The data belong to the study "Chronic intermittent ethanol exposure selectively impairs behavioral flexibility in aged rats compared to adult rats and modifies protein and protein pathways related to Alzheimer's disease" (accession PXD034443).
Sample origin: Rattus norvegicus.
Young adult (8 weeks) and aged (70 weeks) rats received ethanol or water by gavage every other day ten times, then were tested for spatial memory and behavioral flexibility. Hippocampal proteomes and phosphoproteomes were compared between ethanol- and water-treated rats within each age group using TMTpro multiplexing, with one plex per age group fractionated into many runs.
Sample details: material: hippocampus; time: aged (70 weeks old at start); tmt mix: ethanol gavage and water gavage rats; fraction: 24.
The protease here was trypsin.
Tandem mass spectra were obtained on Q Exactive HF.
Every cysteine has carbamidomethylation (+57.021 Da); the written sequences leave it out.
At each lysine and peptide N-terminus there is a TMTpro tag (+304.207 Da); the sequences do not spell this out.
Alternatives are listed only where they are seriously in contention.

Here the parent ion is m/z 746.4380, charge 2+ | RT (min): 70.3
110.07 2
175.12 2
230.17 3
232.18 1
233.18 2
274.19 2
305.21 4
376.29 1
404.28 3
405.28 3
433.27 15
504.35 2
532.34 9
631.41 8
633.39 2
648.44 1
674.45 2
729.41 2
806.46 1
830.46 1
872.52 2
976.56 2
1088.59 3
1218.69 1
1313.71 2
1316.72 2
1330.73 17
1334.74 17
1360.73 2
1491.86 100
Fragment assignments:
y1: 175.12
y2: 274.19
y8: 872.52
y10: 1088.59
b1: 404.28
b5: 806.46
b7: 976.56
b9: 1218.69
a1: 376.29
prec: 1491.86
whole tag: 305.21
What it could be: {"VSEVSLGLEVR": 0.90}
Precursor mass error: -1.0 ppm
Intensity explained: 56%
Cleavages seen: 6 of 10
Source protein: Bridge-like lipid transfer protein family member 3A (Bltp3a, A0A8I5ZTR4)
Protein's organism: Rattus norvegicus
Residues whose order the peaks leave open: S2-E3, V4-S5, L6-G7, L8-E9